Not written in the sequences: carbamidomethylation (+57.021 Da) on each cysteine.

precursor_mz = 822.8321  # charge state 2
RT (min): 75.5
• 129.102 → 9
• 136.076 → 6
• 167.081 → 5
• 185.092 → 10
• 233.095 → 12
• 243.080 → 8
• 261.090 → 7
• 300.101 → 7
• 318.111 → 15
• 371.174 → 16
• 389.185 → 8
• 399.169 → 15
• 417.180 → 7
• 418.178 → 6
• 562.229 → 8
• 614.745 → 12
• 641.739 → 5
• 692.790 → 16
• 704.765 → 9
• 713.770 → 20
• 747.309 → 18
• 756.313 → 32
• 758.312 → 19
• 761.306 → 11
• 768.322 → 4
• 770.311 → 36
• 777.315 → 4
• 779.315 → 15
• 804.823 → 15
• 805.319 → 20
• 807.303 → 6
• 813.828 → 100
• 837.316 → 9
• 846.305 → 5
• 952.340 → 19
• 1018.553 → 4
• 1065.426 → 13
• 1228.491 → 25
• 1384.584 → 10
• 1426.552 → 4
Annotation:
952.340 → y8
1065.426 → y9
1228.491 → y10
1384.584 → y12
261.090 → b2
318.111 → b3
417.180 → b4
846.305 → b7
1426.552 → b12
243.080 → b2-H2O
300.101 → b3-H2O
399.169 → b4-H2O
562.229 → b5-H2O
233.095 → a2
389.185 → a4
813.828 → parent-H2O^2
418.178 → internal-ICSG
136.076 → imm Y
ID: EMGVYLDYICSGLS, carrying a calcium ion in place of two protons (+37.947 Da) at an undetermined site
Match probability: 90%
Protein's organism: Synechocystis sp.

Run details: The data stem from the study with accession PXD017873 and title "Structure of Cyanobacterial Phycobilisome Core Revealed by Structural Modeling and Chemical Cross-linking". This one is from Synechocystis sp. PCC 6803 substr. GT-S. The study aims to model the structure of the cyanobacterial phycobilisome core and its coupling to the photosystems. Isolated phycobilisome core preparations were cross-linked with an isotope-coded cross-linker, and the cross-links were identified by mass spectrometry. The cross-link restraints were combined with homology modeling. Sample details: treatment: BS3 chemical cross-linking. Digestion: trypsin. The instrument used was Q Exactive HF.